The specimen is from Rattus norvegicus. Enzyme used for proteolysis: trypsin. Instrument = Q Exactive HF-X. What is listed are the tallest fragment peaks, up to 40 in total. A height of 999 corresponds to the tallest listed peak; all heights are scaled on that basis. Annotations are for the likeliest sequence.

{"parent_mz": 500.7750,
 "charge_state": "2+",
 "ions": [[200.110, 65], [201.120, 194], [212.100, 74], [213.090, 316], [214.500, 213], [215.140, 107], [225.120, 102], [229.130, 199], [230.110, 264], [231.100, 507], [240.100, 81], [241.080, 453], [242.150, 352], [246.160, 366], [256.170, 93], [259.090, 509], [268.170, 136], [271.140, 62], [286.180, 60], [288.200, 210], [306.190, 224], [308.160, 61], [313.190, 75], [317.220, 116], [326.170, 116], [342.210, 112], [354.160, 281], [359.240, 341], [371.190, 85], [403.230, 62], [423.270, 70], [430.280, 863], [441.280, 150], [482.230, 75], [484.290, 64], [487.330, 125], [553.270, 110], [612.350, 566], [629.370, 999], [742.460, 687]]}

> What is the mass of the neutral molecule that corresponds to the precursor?
M = (m/z − 1.00728) × 2 = 999.535 Da.

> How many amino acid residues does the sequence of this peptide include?
The peptide is 9 residues long.

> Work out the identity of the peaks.
ion	m/z
y_2	246.160
y_3	359.240
y_4	430.280
y_6	629.370
y_7	742.460
b_2	259.090
y_2-NH3	229.130
y_3-NH3	342.210
y_5-NH3	484.290
y_6-NH3	612.350
b_2-H2O	241.080
b_3-H2O	354.160
b_4-H2O	482.230
b_5-H2O	553.270
a_2	231.100
LQ internal	242.150
QAA internal	271.140
LQA internal	313.190
ELQ internal	371.190

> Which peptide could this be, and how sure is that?
EELQAALAR
Probability correct: 99%
Other contenders: none

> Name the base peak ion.
The peak at m/z 629.370 comes from y_6, that is, the last 6 residues (QAALAR), charge 1+.

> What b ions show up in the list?
b2.

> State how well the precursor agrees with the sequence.
The m/z should be 500.7747 in theory, so the error is +0.5 ppm.

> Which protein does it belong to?
Myosin-9 (Myh9, Q62812), residues 1083 to 1091; the same sequence is also encoded elsewhere (other genes: 1).